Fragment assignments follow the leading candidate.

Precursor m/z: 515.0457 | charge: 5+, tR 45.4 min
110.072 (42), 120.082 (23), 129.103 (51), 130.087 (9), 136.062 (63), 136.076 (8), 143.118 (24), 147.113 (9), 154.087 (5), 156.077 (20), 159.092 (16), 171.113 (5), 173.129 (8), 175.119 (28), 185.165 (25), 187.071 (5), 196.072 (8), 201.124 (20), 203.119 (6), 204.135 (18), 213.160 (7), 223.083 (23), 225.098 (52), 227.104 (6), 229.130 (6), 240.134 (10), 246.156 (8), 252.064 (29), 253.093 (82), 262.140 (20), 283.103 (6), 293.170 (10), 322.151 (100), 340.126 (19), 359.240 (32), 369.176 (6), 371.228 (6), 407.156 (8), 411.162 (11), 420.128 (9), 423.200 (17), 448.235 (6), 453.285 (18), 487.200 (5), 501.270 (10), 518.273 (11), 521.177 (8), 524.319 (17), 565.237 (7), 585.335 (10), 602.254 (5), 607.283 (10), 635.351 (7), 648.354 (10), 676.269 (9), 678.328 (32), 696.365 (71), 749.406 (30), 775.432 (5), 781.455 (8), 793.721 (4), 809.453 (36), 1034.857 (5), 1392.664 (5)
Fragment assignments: y1 +R (175.119), y2 +A (246.156), y3 +I (359.240), y5 +PE (585.335), y5^2 (293.170), b8^2 (407.156), b11^2 +IYN (602.254), y2-17 (229.130), imm(H) (110.072), imm(Y) (136.076), imm(W) (159.092)
Suggested sequence: GDGDHHHGIYNM(ox)HLWLSPEIAR
Estimated probability: 90%
Modifications: oxidation on M12
Formula: C113H163N35O33S
Calculated monoisotopic mass: 2570.1873 Da
Precursor error: +1.9 ppm
Share of listed intensity explained: 15%
Bonds covered: 6 of 21
Stretches of unproven order: G1-G8, I9-N11, M12-S17, P18-E19

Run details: Runs appear to be phosphoproteomic analyses (HAMMOC phosphopeptide enrichment) of Klebsiella pneumoniae and a magA-related sample. Cleaved with trypsin.